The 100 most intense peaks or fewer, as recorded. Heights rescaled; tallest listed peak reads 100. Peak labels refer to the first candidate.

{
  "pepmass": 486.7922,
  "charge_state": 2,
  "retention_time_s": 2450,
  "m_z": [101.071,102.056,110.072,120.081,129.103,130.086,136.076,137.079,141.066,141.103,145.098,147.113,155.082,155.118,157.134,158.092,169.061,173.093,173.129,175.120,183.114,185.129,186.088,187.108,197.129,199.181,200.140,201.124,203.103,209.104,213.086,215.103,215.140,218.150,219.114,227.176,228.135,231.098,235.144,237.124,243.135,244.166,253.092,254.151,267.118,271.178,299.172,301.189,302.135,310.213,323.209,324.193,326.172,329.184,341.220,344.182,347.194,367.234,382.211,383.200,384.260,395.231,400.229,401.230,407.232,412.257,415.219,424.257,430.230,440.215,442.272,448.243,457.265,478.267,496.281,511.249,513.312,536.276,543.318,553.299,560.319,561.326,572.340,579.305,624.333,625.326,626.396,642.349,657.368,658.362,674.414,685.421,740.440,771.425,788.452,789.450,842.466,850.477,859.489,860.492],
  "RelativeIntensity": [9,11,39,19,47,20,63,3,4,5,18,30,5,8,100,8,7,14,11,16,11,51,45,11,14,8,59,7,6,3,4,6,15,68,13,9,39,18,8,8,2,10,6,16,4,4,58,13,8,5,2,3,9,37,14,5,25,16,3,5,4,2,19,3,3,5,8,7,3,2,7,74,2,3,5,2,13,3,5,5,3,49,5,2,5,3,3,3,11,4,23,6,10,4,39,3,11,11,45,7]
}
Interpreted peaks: 102.056 (E immonium) | 129.103 (y1-H2O) | 130.086 (y1-NH3) | 147.113 (y1) | 157.134 (a2) | 158.092 (internal AN-CO) | 185.129 (b2) | 186.088 (internal AN) | 197.129 (internal LT-H2O) | 199.181 (internal LL-CO) | 200.140 (y2-H2O) | 201.124 (y2-NH3) | 203.103 (internal TE-CO) | 213.086 (internal TE-H2O) | 215.140 (internal LT) | 218.150 (y2) | 227.176 (internal LL) | 228.135 (internal NL) | 231.098 (internal TE) | 271.178 (a3) | 299.172 (b3) | 302.135 (internal TEA) | 326.172 (internal LTE-H2O) | 329.184 (y3-H2O) | 341.220 (internal NLL) | 344.182 (internal LTE) | 347.194 (y3) | 384.260 (a4) | 395.231 (b4-NH3) | 412.257 (b4) | 415.219 (internal LTEA) | 430.230 (y4-H2O) | 448.243 (y4) | 457.265 (internal LLTE) | 543.318 (y5-H2O) | 561.326 (y5) | 626.396 (b6) | 674.414 (y6) | 771.425 (y7-NH3) | 788.452 (y7) | 789.450 (y7 iso1) | 842.466 (y8-NH3) | 859.489 (y8) | 860.492 (y8 iso1)
Best candidate: IANLLTEAK (confidence 0.99)
Modified residues: none | Elemental formula: C43H77N11O14 | Calculated monoisotopic mass: 971.5651 Da | Error: +4.8 ppm | Intensity explained: 67% | Protein: Cysteine--tRNA ligase (cysS, A0AA87TGE6) | Position in protein: 337-345 | Residues whose order the peaks leave open: none

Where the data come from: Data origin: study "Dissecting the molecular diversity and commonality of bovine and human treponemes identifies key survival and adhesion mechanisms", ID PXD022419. The sample: organism: Treponema sp. T19; material: cell pellet. Digested with trypsin. These spectra were measured on Q Exactive.